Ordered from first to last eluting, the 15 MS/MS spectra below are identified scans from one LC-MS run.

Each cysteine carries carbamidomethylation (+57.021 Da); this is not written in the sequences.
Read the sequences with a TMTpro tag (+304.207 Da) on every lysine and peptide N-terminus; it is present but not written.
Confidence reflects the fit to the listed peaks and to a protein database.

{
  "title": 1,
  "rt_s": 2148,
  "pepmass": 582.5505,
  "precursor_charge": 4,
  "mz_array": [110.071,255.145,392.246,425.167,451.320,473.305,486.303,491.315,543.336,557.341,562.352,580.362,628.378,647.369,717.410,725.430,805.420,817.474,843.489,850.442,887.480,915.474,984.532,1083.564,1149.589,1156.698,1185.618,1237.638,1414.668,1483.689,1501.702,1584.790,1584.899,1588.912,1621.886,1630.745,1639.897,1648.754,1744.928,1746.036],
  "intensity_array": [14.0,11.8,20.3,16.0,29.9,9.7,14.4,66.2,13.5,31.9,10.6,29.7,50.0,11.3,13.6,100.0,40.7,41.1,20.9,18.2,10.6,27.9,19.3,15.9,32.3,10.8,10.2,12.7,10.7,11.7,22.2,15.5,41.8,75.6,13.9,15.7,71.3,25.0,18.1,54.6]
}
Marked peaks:
- 110.071: immonium H
- 451.320: y(1)
- 562.352: y(2)-H2O
- 580.362: y(2)
- 647.369: b(4)
- 817.474: b(6)
- 1185.618: b(10)
- 1414.668: b(12)-H2O
- 1501.702: b(13)-H2O
- 1630.745: b(14)-H2O
- 1648.754: b(14)
ID: EAAALGSHGSCSSEVEK 0.90

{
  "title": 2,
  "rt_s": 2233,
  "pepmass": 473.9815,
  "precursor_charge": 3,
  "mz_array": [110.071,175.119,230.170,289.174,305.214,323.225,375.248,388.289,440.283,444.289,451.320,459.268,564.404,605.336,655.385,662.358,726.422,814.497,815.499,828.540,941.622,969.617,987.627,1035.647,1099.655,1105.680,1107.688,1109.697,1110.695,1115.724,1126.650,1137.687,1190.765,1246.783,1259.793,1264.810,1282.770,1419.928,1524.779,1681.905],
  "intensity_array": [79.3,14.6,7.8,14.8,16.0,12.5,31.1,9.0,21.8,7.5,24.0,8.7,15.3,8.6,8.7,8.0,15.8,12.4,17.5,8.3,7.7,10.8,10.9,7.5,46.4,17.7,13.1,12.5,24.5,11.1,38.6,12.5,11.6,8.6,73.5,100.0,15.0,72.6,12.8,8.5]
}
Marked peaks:
- 305.214: cleaved tag
- 451.320: y(1)
- 564.404: y(2)
- 655.385: b(3)-NH3
- 726.422: b(4)-NH3
- 941.622: a(6)
- 969.617: b(6)
- 1419.928: precursor
ID: RPNAILK 0.90

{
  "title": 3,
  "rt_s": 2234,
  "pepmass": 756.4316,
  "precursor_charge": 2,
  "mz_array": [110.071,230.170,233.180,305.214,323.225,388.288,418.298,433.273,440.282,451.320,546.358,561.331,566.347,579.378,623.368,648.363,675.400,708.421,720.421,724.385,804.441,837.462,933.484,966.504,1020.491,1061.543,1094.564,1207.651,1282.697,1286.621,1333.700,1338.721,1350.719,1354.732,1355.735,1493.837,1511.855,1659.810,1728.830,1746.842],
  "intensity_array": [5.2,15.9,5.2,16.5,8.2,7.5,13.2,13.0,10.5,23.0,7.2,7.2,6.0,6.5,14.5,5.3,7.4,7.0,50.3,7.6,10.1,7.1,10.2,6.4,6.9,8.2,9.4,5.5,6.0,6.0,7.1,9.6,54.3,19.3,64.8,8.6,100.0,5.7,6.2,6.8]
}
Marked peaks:
- 305.214: cleaved tag
- 418.298: b(1)
- 451.320: y(1)
- 546.358: b(2)
- 579.378: y(2)
- 675.400: b(3)
- 708.421: y(3)
- 804.441: b(4)
- 837.462: y(4)
- 933.484: b(5)
- 966.504: y(5)
- 1061.543: b(6)
- 1094.564: y(6)
- 1511.855: precursor
ID: LQEEEQK 0.95

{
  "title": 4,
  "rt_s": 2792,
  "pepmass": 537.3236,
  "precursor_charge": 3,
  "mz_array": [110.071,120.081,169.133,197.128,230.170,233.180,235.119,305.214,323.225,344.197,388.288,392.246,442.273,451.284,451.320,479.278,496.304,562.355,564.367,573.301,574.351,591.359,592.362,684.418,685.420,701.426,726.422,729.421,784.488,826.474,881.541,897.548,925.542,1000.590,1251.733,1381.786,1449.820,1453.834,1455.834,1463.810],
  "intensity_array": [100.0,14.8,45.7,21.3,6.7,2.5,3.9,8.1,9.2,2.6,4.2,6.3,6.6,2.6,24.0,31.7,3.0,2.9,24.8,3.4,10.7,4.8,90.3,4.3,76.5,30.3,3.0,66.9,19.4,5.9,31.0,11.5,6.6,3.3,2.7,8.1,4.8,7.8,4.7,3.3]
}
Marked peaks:
- 110.071: immonium H
- 120.081: immonium F
- 169.133: internal PV-CO
- 197.128: internal PV
- 235.119: internal HP
- 305.214: cleaved tag
- 344.197: internal PVF
- 392.246: b(1)
- 451.284: a(2)
- 451.320: y(1)
- 479.278: b(2)
- 564.367: a(3)
- 574.351: b(3)-H2O
- 592.362: b(3)
- 685.420: y(3)
- 701.426: a(4)
- 729.421: b(4)
- 784.488: y(4)
- 826.474: b(5)
- 881.541: y(5)
- 897.548: a(6)
- 925.542: b(6)
- 1000.590: y(6)-H2O
ID: SSLHPVFSK 0.99

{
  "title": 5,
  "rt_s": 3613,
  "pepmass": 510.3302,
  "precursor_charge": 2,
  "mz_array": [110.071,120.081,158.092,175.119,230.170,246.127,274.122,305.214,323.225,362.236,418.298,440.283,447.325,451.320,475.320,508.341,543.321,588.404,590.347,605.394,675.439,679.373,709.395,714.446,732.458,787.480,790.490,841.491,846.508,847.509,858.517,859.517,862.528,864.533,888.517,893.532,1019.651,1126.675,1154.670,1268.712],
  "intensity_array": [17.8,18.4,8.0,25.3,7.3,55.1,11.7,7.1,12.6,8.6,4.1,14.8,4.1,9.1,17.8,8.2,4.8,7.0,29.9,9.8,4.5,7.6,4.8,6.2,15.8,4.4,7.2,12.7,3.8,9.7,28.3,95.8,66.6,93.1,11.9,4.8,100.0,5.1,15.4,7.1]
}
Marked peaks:
- 158.092: y(1)-NH3
- 175.119: y(1)
- 305.214: cleaved tag
- 362.236: b(1)
- 447.325: a(2)
- 475.320: b(2)
- 588.404: b(3)
- 675.439: b(4)
- 714.446: b(5)-H2O
- 732.458: b(5)
- 1019.651: precursor
ID: GLLSGLR 0.90

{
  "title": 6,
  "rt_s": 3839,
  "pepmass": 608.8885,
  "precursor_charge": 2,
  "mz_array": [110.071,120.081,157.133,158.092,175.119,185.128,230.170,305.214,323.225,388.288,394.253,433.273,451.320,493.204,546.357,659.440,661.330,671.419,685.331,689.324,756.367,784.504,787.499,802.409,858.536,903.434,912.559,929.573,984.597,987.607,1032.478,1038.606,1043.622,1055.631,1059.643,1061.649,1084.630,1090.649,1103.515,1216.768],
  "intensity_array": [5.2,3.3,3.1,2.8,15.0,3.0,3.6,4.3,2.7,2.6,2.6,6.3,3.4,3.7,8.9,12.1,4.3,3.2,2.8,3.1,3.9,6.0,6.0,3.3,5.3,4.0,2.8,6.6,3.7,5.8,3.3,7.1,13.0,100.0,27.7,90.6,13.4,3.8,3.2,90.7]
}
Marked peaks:
- 158.092: y(1)-NH3
- 175.119: y(1)
- 305.214: cleaved tag
- 433.273: b(1)
- 546.357: b(2)
- 659.440: b(3)
- 671.419: y(6)
- 784.504: y(7)
- 787.499: b(4)
- 858.536: b(5)
- 929.573: b(6)
- 1216.768: precursor
ID: QLLQAALR 0.99

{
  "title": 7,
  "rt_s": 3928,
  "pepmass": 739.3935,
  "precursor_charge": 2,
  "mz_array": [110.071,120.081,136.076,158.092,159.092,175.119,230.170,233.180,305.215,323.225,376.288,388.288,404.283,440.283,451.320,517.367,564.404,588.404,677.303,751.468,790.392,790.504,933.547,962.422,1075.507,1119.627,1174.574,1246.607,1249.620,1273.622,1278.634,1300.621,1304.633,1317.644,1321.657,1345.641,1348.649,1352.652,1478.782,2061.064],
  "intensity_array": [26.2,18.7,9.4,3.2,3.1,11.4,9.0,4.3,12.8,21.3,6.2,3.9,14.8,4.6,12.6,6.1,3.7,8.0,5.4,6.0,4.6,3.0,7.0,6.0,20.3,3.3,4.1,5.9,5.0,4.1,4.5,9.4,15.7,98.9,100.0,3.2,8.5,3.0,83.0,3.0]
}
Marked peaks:
- 120.081: immonium F
- 136.076: immonium Y
- 158.092: y(1)-NH3
- 175.119: y(1)
- 305.215: cleaved tag
- 376.288: a(1)
- 404.283: b(1)
- 517.367: b(2)
- 588.404: b(3)
- 751.468: b(4)
ID: VLAYTGCFSR 0.90

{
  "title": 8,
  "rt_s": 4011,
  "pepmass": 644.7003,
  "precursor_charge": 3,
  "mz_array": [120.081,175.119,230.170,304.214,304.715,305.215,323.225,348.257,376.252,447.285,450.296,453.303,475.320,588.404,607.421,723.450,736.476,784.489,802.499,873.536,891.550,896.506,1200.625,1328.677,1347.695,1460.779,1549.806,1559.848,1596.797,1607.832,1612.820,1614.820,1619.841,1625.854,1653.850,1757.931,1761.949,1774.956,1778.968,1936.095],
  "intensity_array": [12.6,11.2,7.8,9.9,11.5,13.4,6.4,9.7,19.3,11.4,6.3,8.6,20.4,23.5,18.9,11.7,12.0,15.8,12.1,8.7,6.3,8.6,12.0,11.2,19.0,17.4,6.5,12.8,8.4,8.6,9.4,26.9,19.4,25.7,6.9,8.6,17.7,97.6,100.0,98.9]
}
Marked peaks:
- 120.081: immonium F
- 175.119: y(1)
- 304.214: y(2)²⁺
- 305.215: cleaved tag
- 348.257: a(1)
- 376.252: b(1)
- 475.320: b(2)
- 588.404: b(3)
- 607.421: y(2)
ID: AVLFCLSDDKR 0.99

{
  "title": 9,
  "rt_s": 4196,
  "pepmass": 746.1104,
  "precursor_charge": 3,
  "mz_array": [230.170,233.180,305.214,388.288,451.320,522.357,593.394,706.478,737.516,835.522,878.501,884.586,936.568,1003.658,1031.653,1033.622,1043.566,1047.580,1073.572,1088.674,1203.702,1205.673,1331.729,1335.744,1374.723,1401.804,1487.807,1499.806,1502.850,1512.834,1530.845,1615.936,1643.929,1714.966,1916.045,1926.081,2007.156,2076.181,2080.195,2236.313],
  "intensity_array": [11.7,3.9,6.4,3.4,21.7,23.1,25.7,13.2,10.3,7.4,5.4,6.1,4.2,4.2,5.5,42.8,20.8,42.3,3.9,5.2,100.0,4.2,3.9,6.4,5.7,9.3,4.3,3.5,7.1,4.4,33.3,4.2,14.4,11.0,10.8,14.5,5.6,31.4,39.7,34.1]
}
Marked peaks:
- 305.214: cleaved tag
- 451.320: y(1)
- 522.357: y(2)
- 593.394: y(3)
- 706.478: y(4)
- 737.516: b(1)
- 835.522: y(5)
- 884.586: b(2)
- 936.568: y(6)
- 1003.658: a(3)
- 1031.653: b(3)
- 1033.622: y(7)
- 1088.674: b(4)
- 1203.702: b(5)
- 1205.673: y(9)
- 1401.804: b(7)
- 1499.806: y(11)
- 1502.850: a(8)
- 1512.834: b(8)-H2O
- 1530.845: b(8)
- 1615.936: a(9)
- 1643.929: b(9)
- 1714.966: b(10)
- 2236.313: precursor
ID: KFFGDPTELAAK 0.99

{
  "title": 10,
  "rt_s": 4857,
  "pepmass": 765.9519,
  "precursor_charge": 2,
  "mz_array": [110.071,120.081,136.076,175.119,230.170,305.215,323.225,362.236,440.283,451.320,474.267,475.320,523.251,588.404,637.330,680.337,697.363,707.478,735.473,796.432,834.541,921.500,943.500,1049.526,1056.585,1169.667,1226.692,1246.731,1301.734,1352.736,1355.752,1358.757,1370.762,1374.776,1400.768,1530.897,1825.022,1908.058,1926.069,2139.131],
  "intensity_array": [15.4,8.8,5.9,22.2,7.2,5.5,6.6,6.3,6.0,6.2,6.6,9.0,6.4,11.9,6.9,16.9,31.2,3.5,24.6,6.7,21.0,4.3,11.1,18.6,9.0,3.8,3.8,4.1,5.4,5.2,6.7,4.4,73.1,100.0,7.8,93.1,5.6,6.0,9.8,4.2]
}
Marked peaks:
- 120.081: immonium F
- 175.119: y(1)
- 305.215: cleaved tag
- 362.236: b(1)
- 475.320: b(2)
- 523.251: internal PPNVD
- 588.404: b(3)
- 680.337: y(6)-NH3
- 697.363: y(6)
- 707.478: a(4)
- 735.473: b(4)
- 796.432: y(7)
- 834.541: b(5)
- 943.500: y(8)
- 1056.585: y(9)
- 1169.667: y(10)
- 1530.897: precursor
ID: GLLFVPPNVDR 0.99

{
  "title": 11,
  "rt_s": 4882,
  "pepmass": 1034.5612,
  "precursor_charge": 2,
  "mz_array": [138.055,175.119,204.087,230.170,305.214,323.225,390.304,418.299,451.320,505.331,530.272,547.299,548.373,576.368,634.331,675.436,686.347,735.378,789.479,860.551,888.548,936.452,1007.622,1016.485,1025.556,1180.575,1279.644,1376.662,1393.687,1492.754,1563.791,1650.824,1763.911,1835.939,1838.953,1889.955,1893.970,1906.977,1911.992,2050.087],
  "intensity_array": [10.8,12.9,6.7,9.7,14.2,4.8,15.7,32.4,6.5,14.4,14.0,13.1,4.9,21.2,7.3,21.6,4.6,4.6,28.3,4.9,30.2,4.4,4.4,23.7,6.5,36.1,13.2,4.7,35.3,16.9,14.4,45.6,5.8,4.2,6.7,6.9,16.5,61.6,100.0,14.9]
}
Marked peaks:
- 175.119: y(1)
- 305.214: cleaved tag
- 390.304: a(1)
- 418.299: b(1)
- 505.331: b(2)
- 530.272: y(4)-NH3
- 547.299: y(4)
- 548.373: a(3)
- 576.368: b(3)
- 634.331: y(5)
- 675.436: b(4)
- 735.378: y(6)
- 789.479: b(5)
- 860.551: a(6)
- 888.548: b(6)
- 936.452: y(8)
- 1016.485: y(9)-NH3
- 1025.556: precursor-H2O²⁺
- 1180.575: y(10)
- 1279.644: y(11)
- 1376.662: y(12)-NH3
- 1393.687: y(12)
- 1492.754: y(13)
- 1563.791: y(14)
- 1650.824: y(15)
ID: ISAVNVFPSNTSPFQR 0.99

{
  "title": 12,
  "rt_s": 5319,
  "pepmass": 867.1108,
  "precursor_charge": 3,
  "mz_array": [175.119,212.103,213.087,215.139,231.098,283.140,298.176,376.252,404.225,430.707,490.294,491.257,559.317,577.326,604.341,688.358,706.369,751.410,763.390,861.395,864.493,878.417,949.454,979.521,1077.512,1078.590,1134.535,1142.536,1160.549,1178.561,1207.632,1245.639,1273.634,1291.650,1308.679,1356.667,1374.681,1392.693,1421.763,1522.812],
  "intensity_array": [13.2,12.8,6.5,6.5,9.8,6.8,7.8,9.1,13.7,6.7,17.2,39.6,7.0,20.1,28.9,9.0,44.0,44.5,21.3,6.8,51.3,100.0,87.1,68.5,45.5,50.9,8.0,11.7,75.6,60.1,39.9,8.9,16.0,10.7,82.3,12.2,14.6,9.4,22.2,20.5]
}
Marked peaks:
- 175.119: y(1)
- 213.087: internal TE-H2O
- 215.139: internal TL
- 231.098: internal TE
- 376.252: b(1)
- 404.225: y(3)
- 490.294: b(2)
- 491.257: y(4)
- 559.317: b(3)-H2O
- 577.326: b(3)
- 604.341: y(5)
- 688.358: b(4)-H2O
- 706.369: b(4)
- 751.410: y(6)
- 763.390: b(5)
- 861.395: b(6)-NH3
- 864.493: y(7)
- 878.417: b(6)
- 949.454: b(7)
- 979.521: y(8)
- 1077.512: b(8)
- 1078.590: y(9)
- 1160.549: b(9)-H2O
- 1178.561: b(9)
- 1207.632: y(10)
- 1273.634: b(10)-H2O
- 1291.650: b(10)
- 1308.679: y(11)
- 1374.681: b(11)-H2O
- 1392.693: b(11)
- 1421.763: y(12)
- 1522.812: y(13)
ID: ANSEGDAQTLTEVDLFISTQR 0.99

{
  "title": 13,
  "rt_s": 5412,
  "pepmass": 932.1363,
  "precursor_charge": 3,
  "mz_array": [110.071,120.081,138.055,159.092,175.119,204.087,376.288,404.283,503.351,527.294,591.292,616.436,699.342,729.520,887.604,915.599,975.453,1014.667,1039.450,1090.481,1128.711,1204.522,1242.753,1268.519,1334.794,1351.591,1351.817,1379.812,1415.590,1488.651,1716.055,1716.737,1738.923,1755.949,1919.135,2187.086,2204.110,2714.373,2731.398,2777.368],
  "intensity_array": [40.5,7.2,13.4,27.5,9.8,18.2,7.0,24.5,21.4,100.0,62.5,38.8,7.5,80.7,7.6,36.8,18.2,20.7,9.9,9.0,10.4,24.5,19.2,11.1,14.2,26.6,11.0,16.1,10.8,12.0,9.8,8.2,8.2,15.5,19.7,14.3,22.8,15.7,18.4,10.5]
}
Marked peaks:
- 110.071: immonium H
- 120.081: immonium F
- 159.092: immonium W
- 175.119: y(1)
- 376.288: a(1)
- 404.283: b(1)
- 503.351: b(2)
- 527.294: y(5)-CH4SO
- 591.292: y(5)
- 616.436: b(3)
- 699.342: y(7)-CH4SO
- 729.520: b(4)
- 887.604: a(5)
- 915.599: b(5)
- 975.453: y(9)-CH4SO
- 1014.667: b(6)
- 1039.450: y(9)
- 1090.481: y(10)-CH4SO
- 1128.711: b(7)
- 1204.522: y(11)-CH4SO
- 1242.753: b(8)
- 1268.519: y(11)
- 1351.591: y(12)-CH4SO
- 1351.817: a(9)
- 1379.812: b(9)
- 1415.590: y(12)
- 1488.651: y(13)-CH4SO
- 1716.737: y(15)-CH4SO
- 1738.923: b(12)-NH3
- 1755.949: b(12)
- 2187.086: b(16)-NH3
- 2204.110: b(16)
ID: VVLLWVNNHFNDFEGDPAM[+15.9949]TR 0.99

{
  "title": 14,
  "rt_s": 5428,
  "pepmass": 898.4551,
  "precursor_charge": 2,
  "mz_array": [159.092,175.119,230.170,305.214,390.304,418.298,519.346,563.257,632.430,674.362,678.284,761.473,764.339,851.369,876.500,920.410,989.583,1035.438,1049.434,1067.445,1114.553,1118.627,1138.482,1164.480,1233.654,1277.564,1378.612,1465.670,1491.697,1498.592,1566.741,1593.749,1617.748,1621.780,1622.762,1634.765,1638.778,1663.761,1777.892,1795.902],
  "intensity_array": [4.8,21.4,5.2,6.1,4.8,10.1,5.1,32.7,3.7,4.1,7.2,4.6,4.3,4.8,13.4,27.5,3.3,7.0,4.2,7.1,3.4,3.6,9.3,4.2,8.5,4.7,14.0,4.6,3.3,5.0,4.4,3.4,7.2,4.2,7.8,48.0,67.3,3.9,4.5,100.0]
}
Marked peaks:
- 159.092: immonium W
- 175.119: y(1)
- 305.214: cleaved tag
- 390.304: a(1)
- 418.298: b(1)
- 519.346: b(2)
- 563.257: y(4)
- 632.430: b(3)
- 678.284: y(5)
- 761.473: b(4)
- 876.500: b(5)
- 920.410: y(7)
- 989.583: b(6)
- 1035.438: y(8)
- 1118.627: b(7)
- 1164.480: y(9)
- 1233.654: b(8)
- 1277.564: y(10)
- 1378.612: y(11)
- 1621.780: b(11)
- 1795.902: precursor
ID: LTLEDLEDSWDR 0.99

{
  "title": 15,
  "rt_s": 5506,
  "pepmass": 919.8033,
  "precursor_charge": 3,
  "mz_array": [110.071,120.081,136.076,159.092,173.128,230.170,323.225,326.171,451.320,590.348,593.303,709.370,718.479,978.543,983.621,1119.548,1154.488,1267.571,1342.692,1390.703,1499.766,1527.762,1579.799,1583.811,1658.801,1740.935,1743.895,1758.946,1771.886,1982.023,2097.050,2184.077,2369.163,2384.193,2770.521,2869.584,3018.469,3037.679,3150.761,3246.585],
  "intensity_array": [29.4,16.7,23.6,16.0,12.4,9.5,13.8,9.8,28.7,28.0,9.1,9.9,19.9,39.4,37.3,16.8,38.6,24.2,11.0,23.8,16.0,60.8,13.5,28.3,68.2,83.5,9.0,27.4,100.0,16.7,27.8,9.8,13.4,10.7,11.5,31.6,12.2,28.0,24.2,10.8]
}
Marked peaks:
- 110.071: immonium H
- 326.171: internal VEP
- 590.348: b(3)
- 1119.548: b(8)
- 1390.703: b(11)
- 1499.766: a(12)
- 1527.762: b(12)
- 1658.801: b(13)
- 1743.895: a(14)
- 1771.886: b(14)
- 1982.023: b(16)
- 2097.050: b(17)
- 2184.077: b(18)
- 2369.163: b(20)
ID: GVEPSTEDLSAHMLPLDSQGASLV 0.90

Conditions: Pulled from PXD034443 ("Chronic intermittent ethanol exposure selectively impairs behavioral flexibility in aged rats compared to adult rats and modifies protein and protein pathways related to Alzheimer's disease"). The biological source of the sample is Rattus norvegicus. Proteins were proteolysed with trypsin. Data acquired on Q Exactive HF.